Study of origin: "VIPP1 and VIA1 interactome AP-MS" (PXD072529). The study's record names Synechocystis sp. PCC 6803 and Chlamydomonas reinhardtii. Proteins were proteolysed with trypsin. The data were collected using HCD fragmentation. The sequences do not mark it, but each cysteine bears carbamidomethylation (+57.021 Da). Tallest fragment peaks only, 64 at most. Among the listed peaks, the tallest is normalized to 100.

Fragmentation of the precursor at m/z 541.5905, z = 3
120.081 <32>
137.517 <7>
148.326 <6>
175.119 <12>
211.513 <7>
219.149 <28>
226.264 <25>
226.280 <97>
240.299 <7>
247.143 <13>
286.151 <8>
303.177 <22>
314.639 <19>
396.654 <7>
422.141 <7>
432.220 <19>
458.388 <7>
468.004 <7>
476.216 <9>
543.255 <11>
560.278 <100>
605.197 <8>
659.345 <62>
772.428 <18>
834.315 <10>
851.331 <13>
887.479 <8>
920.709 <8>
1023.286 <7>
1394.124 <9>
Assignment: FVNDCTNLVQEQR
P(correct): 99%
Mods: only the fixed ones; Calculated monoisotopic mass: 1621.7519 Da; Error: -1.3 ppm; Matched intensity: 60%; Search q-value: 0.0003; Organism: Chlamydomonas reinhardtii; Residues whose order the peaks leave open: F1-V2, N3-D4, C5-N7
Peak labels: y4 560.278; y5 659.345; imm(F) 120.081; a2 219.149; y2 303.177; y3 432.220; y6 772.428; b2 247.143; b7 851.331; y1 175.119; y4-NH3 543.255; b7-NH3 834.315; b4 476.216; y2-NH3 286.151